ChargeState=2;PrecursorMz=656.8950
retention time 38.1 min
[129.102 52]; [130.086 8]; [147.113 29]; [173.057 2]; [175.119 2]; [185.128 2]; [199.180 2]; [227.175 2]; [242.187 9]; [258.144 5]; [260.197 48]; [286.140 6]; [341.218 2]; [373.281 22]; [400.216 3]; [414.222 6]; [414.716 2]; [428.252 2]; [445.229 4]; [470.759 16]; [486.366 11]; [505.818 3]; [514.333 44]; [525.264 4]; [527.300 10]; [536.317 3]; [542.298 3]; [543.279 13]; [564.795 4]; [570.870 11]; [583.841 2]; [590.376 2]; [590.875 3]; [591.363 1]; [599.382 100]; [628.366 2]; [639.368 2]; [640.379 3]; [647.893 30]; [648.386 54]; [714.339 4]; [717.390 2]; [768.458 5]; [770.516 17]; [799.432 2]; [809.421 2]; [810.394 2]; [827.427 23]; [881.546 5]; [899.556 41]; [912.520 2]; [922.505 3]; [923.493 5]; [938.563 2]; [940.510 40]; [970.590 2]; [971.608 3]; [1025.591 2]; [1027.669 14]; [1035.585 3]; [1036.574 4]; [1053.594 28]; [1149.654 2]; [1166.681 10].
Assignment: DGLKENGIIILK
ID confidence: high, 99%
Lower-ranked matches: nothing close
Elemental formula: C59H105N15O18
Theoretical neutral mass: 1311.7762 Da
Intensity explained: 92%
Bond coverage: 10 of 11
Measured neutral mass: 1311.775 Da
Stretches of unproven order: N6-G7
Explained peaks: 147.113 y1+; 260.197 y2+; 373.281 y3+; 486.366 y4+; 770.516 y7+; 899.556 y8+; 514.333 y9++; 570.870 y10++; 599.382 y11++; 173.057 b2+; 286.140 b3+; 543.279 b5+; 714.339 b7+; 827.427 b8+; 414.222 b8++; 940.510 b9+; 470.759 b9++; 1053.594 b10+; 527.300 b10++; 1166.681 b11+; 583.841 b11++; 129.102 y1-H2O+; 130.086 y1-NH3+; 242.187 y2-H2O+; 881.546 y8-H2O+; 505.818 y9-NH3++; 590.376 y11-H2O++; 590.875 y11-NH3++; 525.264 b5-H2O+; 809.421 b8-H2O+; 810.394 b8-NH3+; 922.505 b9-H2O+; 923.493 b9-NH3+; 1035.585 b10-H2O+; 1036.574 b10-NH3+; 1149.654 b11-NH3+; 258.144 a3+; 799.432 a8+; 912.520 a9+; 647.893 precursor-H2O++; 648.386 precursor-NH3++; 199.180 internal II-CO; 227.175 internal II; 428.252 internal GLKE

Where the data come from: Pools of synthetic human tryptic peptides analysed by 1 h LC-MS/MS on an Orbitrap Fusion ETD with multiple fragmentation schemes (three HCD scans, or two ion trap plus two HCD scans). Conditions of this sample: run type: standard. Fragmented by HCD. These are synthetic peptides, not a digest.